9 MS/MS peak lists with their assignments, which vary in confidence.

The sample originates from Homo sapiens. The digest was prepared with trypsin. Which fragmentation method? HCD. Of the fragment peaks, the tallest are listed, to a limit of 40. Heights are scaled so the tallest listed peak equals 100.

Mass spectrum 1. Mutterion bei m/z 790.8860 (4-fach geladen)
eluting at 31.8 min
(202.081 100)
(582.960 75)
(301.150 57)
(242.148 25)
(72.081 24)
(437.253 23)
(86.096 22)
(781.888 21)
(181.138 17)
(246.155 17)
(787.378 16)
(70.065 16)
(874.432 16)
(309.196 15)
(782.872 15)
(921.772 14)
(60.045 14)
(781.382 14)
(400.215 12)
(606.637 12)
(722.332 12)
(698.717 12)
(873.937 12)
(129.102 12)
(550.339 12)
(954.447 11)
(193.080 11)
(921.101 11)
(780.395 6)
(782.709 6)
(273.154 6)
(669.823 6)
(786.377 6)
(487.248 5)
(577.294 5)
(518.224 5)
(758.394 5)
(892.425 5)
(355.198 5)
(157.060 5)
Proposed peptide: SNVVSPTKNEDN(deam)GAPENSVEKPHEKPEAR
P(correct): 0.55
Could also be: SNVVSPTKN(deam)EDNGAPENSVEKPHEKPEAR (confidence 0.15); SNVVSPTKNEDNGAPENSVEKPHEKPEAR as its M+1 isotope (confidence 0.10); SNVVSPTKNEDNGAPEN(deam)SVEKPHEKPEAR (confidence 0.05)
Organism: Homo sapiens
Fragment annotation for the first candidate: b2 at 202.081; y15+++ at 582.960; b3 at 301.150; imm(V) at 72.081; y2 at 246.155; imm(P) at 70.065; y15++ isotope at 874.432; a1 at 60.045; b4 at 400.215; y16+++ at 606.637; y15++ at 873.937; y25+++ at 921.101; a3 at 273.154; p-H2O++++ at 786.377; b5 at 487.248; EKP internal at 355.198

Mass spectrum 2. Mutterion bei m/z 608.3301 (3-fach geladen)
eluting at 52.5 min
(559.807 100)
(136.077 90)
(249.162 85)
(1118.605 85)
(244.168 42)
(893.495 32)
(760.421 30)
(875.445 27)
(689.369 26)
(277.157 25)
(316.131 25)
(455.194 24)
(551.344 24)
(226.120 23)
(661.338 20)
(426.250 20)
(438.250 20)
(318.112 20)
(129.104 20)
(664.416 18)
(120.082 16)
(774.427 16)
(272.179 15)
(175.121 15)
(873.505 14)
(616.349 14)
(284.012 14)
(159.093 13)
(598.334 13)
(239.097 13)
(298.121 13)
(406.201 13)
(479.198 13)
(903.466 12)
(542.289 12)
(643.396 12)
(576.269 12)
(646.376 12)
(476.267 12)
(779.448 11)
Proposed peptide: LYKWIPQNDLLGHPK as its M+1 isotope
P(correct): 0.90
Mods: none | Bond coverage: 8 of 14 | Order not shown by the fragments: L1-Y2, K3-W4, P6-Q7, G12-H13, P14-K15
Fragment annotation: y10++ at 559.807; imm(Y) at 136.077; a2 at 249.162; y10 at 1118.605; y2 at 244.168; y8 at 893.495; b2 at 277.157; PQND internal at 455.194; PQ internal at 226.120; y4 at 438.250; y1-H2O at 129.104; y6 at 664.416; y11++ at 616.349; imm(W) at 159.093; y7 at 779.448

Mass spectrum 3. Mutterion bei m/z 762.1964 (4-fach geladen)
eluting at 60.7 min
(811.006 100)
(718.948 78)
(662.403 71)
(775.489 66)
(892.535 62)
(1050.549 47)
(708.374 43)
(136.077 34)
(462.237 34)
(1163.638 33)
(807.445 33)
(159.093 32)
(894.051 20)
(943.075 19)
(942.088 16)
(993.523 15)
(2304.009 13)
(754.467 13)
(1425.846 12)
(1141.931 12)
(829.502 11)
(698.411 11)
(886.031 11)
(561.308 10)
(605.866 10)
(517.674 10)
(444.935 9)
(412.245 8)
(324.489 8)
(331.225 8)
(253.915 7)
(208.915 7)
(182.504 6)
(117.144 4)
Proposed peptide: KVGLMNRAVQLLILAYVIGWVFVWEK
P(correct): 0.99
Mods: none | Bond coverage: 13 of 25 | Organism: Homo sapiens | Order not shown by the fragments: K1-L11, W24-K26
Fragment annotation: b15++ at 811.006; b13++ at 718.948; b12++ at 662.403; b14++ at 775.489; b16++ at 892.535; y8 at 1050.549; y5 at 708.374; imm(Y) at 136.077; y3 at 462.237; y9 at 1163.638; y6 at 807.445; imm(W) at 159.093; b17++ at 942.088; y7 at 993.523; y4 at 561.308; b11++ at 605.866

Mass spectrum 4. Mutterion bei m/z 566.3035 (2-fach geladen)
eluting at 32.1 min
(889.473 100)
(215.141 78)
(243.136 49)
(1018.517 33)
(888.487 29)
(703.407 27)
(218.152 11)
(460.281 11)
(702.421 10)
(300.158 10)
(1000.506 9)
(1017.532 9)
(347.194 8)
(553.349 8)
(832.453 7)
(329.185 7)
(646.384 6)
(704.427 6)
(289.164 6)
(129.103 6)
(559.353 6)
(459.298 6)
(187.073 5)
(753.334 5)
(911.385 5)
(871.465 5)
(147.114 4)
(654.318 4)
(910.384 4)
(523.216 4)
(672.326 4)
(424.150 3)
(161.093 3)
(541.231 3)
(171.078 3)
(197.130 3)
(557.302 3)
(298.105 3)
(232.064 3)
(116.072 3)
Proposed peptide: IEGEGSVLQ(deam)AK
P(correct): 0.99
Mods: deamidation on Q9 | Bond coverage: 10 of 10 | Organism: Homo sapiens | Order not shown by the fragments: none
Fragment annotation: y9 at 889.473; a2 at 215.141; b2 at 243.136; y10 at 1018.517; y7 at 703.407; y2 at 218.152; y4 at 460.281; b3 at 300.158; y10-H2O at 1000.506; y3 at 347.194; y8 at 832.453; y3-H2O at 329.185; y6 at 646.384; y1-H2O at 129.103; y5 at 559.353; EG internal at 187.073; y9-H2O at 871.465; y1 at 147.114; b7-H2O at 654.318; b7 at 672.326; p-H2O++ at 557.302

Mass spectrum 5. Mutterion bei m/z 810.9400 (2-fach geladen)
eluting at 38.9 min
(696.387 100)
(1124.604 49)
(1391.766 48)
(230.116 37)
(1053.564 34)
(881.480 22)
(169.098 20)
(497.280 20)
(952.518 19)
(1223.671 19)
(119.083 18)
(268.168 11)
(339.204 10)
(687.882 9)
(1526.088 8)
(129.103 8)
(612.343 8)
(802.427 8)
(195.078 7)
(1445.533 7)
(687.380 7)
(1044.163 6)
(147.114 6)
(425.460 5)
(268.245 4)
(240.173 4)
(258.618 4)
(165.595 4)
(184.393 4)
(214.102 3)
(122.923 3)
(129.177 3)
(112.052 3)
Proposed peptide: TQPAVATAATAAEKYK
P(correct): 0.90
Mods: none | Bond coverage: 7 of 15 | Organism: Homo sapiens | Order not shown by the fragments: T1-Q2, P3-A4, A9-Y15
Fragment annotation: y14++ at 696.387; y11 at 1124.604; y14 at 1391.766; b2 at 230.116; y10 at 1053.564; y8 at 881.480; PA internal at 169.098; b5 at 497.280; y9 at 952.518; y12 at 1223.671; PAV internal at 268.168; PAVA internal at 339.204; y14-H2O++ isotope at 687.882; y1-H2O at 129.103; y12++ at 612.343; p-NH3++ at 802.427; y14-H2O++ at 687.380; y1 at 147.114

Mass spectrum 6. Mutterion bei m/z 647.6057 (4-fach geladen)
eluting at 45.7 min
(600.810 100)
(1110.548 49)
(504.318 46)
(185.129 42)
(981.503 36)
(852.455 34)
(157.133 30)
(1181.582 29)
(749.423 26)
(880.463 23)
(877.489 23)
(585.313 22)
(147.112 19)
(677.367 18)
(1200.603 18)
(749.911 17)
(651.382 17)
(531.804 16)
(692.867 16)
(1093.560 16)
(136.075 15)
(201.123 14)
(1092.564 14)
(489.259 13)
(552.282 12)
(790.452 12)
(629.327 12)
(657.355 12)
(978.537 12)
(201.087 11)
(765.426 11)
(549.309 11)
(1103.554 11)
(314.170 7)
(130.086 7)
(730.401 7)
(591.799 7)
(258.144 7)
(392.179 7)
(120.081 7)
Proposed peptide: N(deam)GLLNRPNPLLALPPARPHGPEDK
P(correct): 0.55
Could also be: NGLLN(deam)RPNPLLALPPARPHGPEDK (confidence 0.20); NGLLNRPN(deam)PLLALPPARPHGPEDK (confidence 0.15)
Localization is not certain.
Organism: Homo sapiens
Fragment annotation for the first candidate: y11++ at 600.810; y14++ at 749.423; b8 at 880.463; y1 at 147.112; y11 at 1200.603; y13++ at 692.867; b9++ at 489.259; y10++ at 552.282; y12++ at 657.355; y10 at 1103.554; y1-NH3 at 130.086; y20+++ at 730.401; y11-H2O++ at 591.799; a3 at 258.144
Likely co-fragmented peptide: VTNTSIQFNLR [z=2] - b2 at 201.123; y4 at 549.309; y5 at 677.367; y6 at 790.452; y7 at 877.489; y8 at 978.537

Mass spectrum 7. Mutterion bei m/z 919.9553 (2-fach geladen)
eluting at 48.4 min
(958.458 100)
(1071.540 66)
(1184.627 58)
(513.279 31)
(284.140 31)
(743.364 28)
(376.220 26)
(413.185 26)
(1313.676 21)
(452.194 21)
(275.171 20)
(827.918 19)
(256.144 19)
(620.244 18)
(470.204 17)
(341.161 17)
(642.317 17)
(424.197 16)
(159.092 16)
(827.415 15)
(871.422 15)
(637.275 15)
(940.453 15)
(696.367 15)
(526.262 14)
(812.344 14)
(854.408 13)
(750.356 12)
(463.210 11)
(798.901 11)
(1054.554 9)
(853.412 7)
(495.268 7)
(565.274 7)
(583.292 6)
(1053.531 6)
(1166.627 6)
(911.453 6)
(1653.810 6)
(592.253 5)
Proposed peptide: GQGPWELLSQTEHTGAK
P(correct): 0.99
Mods: none | Bond coverage: 12 of 16 | Organism: Homo sapiens | Order not shown by the fragments: G1-Q2, P4-W5, G15-K17
Fragment annotation: y9 at 958.458; y10 at 1071.540; y11 at 1184.627; y5 at 513.279; PW internal at 284.140; y7 at 743.364; y4 at 376.220; y12 at 1313.676; y3 at 275.171; y15++ isotope at 827.918; PW-CO internal at 256.144; GPWE internal at 470.204; GPW internal at 341.161; y6 at 642.317; imm(W) at 159.092; y15++ at 827.415; y8 at 871.422; b6-H2O at 637.275; y9-H2O at 940.453; PWEL internal at 526.262; y8-NH3 at 854.408; b7-H2O at 750.356; y14++ at 798.901; y8-H2O at 853.412; y5-H2O at 495.268; y10-H2O at 1053.531; y11-H2O at 1166.627; p-NH3++ at 911.453; y15 at 1653.810

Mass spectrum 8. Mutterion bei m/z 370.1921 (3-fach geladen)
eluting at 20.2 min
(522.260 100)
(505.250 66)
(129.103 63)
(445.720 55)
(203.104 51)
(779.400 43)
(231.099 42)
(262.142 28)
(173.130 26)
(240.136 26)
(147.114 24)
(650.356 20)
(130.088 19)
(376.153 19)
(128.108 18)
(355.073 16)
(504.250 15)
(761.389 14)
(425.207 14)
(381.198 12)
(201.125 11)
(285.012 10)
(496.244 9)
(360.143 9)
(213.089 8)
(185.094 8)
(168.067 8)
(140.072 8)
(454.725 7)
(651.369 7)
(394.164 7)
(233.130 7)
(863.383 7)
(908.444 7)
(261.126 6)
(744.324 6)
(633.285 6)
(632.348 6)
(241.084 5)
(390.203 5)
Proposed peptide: VTEEKPYDK
P(correct): 0.99
Mods: none | Bond coverage: 8 of 8 | Organism: Homo sapiens | Order not shown by the fragments: none
Fragment annotation: y4 at 522.260; y8++ at 505.250; y1-H2O at 129.103; y7-H2O++ at 445.720; TE-CO internal at 203.104; y6 at 779.400; TE internal at 231.099; y2 at 262.142; a2 at 173.130; y1 at 147.114; y5 at 650.356; y1-NH3 at 130.088; PYD internal at 376.153; y4-H2O at 504.250; y6-H2O at 761.389; y3 at 425.207; y6-H2O++ at 381.198; b2 at 201.125; y8-H2O++ at 496.244; TEE internal at 360.143; TE-H2O internal at 213.089; y7++ at 454.725; PY-CO internal at 233.130; y7 at 908.444; PY internal at 261.126; y5-H2O at 632.348; y6++ at 390.203

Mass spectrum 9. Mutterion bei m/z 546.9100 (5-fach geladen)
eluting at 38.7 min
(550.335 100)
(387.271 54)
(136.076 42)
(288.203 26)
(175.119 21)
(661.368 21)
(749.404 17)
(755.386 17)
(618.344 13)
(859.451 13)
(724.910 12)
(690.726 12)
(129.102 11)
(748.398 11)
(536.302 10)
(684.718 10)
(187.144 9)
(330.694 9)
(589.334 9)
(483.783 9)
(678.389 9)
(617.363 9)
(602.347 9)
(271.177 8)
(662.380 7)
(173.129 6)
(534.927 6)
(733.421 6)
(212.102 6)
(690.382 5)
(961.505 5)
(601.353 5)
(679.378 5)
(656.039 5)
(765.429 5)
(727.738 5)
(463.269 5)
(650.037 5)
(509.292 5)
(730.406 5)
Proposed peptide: NSLFRHPKQVQLKTSISSQYVIR as its M+1 isotope
P(correct): 0.85
Mods: none | Bond coverage: 9 of 22 | Organism: Homo sapiens | Order not shown by the fragments: N1-R5, P7-L12, K13-S17
Fragment annotation: y4 at 550.335; y3 at 387.271; imm(Y) at 136.076; y2 at 288.203; y1 at 175.119; y5-NH3 at 661.368; y6-NH3 isotope at 749.404; b6 at 755.386; b5 at 618.344; b12++ at 724.910; y6-NH3 at 748.398; b18+++ at 684.718; y5 at 678.389; y2-NH3 at 271.177; y6 at 765.429